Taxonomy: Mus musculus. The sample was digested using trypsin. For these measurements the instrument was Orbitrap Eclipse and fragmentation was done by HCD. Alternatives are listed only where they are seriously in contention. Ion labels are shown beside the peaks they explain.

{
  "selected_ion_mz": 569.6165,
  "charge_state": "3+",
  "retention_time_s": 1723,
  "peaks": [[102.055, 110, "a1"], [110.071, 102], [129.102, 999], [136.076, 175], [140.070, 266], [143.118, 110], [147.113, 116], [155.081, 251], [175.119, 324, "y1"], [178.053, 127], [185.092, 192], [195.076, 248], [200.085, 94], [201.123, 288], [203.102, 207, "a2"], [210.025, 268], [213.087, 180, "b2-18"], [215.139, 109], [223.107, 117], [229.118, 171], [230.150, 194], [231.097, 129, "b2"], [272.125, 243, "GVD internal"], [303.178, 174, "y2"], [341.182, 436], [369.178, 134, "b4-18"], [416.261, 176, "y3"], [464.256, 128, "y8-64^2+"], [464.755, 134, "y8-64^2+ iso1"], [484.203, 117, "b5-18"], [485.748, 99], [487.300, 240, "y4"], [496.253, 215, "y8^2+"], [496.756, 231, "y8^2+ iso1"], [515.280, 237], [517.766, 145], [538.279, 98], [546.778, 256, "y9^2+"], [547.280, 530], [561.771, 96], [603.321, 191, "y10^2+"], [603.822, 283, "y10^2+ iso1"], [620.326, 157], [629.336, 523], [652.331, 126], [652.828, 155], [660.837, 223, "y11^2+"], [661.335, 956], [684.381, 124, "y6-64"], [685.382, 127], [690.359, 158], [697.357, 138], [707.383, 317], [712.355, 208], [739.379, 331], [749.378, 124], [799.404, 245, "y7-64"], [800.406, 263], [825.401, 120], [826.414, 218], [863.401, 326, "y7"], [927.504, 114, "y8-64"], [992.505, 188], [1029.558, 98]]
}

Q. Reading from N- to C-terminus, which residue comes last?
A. Arginine, written R.

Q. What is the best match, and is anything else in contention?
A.
  ETGVDLTKDNM(ox)ALQR - 0.99

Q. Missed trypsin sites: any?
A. Yes, 1; the enzyme did not cut after K8.

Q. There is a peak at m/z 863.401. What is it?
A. m/z 863.401 is labelled y7, which refers to the last 7 residues (DNMALQR), charge 1+.

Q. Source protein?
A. Stress-70 protein, mitochondrial (Hspa9, P38647), residues 293 to 307.

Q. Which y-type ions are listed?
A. y1, y2, y3, y4, y7, y8, y9, y10 and y11.